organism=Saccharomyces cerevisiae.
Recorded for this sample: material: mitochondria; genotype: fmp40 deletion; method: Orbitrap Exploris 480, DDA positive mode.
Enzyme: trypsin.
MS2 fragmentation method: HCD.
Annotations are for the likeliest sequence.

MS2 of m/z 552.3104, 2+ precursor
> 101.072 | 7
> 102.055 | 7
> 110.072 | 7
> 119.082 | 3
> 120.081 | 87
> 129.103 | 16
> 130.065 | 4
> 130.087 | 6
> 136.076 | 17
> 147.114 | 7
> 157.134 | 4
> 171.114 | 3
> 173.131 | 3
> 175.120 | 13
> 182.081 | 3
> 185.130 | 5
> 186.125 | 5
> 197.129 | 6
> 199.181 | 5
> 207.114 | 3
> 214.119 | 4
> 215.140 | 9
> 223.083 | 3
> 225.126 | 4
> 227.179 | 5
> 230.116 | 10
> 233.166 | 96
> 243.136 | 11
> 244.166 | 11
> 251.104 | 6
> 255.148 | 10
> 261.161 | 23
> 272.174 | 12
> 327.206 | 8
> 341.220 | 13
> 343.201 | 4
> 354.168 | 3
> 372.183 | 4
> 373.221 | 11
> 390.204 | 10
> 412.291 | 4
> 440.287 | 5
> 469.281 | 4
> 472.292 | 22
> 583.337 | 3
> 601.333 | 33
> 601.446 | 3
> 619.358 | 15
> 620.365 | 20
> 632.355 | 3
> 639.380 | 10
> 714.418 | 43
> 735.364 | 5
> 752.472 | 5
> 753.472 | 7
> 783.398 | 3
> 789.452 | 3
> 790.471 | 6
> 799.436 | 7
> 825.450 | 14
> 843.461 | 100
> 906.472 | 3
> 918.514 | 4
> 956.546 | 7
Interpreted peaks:
mz,ion
175.120,y1 +R
272.174,y2 +P
373.221,y3 +T
472.292,y4 +V
601.333,y5 +E
714.418,y6 +L
843.461,y7 +E
956.546,y8 +I
261.161,b2 +FI
390.204,b3 +E
255.148,y2-NH3
825.450,y7-H2O
233.166,a2
215.140,internal IE-CO
225.126,internal IE-H2O
243.136,internal IE
102.055,imm E
120.081,imm F
Call: FIELEVTPR
Confidence: 99%
Also possible: none in contention
PTMs: none
Theoretical neutral mass: 1102.6023 Da
Precursor error: +3.6 ppm
Cleavages seen: 8 of 8
Protein match: Protein FMP23, mitochondrial (FMP23, P38231)
Residues: 104-112
Taxon: Saccharomyces cerevisiae
Neutral mass: 1102.606 Da